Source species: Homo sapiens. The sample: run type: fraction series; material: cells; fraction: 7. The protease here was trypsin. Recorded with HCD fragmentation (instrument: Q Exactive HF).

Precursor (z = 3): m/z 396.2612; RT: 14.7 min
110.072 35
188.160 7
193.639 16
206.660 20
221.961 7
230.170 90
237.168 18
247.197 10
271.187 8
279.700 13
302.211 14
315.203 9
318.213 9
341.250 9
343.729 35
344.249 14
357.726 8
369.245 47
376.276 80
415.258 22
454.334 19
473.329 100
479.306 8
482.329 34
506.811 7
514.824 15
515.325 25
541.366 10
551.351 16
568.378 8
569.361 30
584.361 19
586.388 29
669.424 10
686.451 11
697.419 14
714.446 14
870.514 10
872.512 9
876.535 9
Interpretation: [+229.1629]-RTGAVPK[+229.1629]
ID confidence: 85%
Runners-up: something unlisted (confidence 15%)
Bonds covered: 3 of 6; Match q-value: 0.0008; From protein: Pogo transposable element with KRAB domain (POGK, Q9P215); Protein's organism: Homo sapiens
What each peak is:
y1	376.276
y2	473.329
y2^2	237.168
b1^2	193.639
b5	714.446
b5^2	357.726
b5-NH3	697.419
a5	686.451
whole tag	230.170